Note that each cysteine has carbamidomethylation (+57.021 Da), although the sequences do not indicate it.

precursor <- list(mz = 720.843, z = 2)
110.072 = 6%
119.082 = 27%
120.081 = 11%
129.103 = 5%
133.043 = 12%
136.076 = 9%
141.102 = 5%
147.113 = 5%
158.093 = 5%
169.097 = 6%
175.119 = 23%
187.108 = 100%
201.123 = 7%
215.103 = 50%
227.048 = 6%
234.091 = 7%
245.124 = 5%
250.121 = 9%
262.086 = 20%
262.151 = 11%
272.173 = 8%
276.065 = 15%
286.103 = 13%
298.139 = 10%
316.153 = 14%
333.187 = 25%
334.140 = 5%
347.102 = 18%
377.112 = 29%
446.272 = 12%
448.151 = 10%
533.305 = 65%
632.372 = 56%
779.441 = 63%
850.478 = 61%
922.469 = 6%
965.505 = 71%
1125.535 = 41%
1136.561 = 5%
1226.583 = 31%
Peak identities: Imm-F (120.081), Imm-C(cam) (133.043), y(1)-17 (158.093), y(1) (175.119), a(2) (187.108), VT internal (201.123), b(2) (215.103), TC-28 internal (234.091), y(2)-17 (245.124), TC internal (262.086), y(2) (262.151), CD internal (276.065), b(3)-18 (298.139), b(3) (316.153), y(3) (333.187), DAF internal (334.140), CDA internal (347.102), TCD internal (377.112), y(4) (446.272), TCDA internal (448.151), y(5) (533.305), y(6) (632.372), y(7) (779.441), y(8) (850.478), y(9) (965.505), y(10) (1125.535), y(11) (1226.583)
Sequences that fit:
1. DVTCDAFVSIASR, probability 0.99
Modifications: only the fixed ones; Chemical formula: C60H97N17O22S; Matched intensity: 88%; Bond coverage: 11 of 12; Stretches of unproven order: D1-V2

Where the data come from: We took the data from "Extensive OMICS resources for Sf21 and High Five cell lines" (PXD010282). Organisms in this study: Spodoptera frugiperda and Trichoplusia ni. Experimental condition: strain: Sf21; material: cells; extract: tryptic peptides, high pH reversed-phase prefractionated; method: MaxQuant Andromeda peak list, HCD FTMS. Cleaved with trypsin. Peaks come from MaxQuant's processed lists, in which most multiply charged fragments are given as 1+.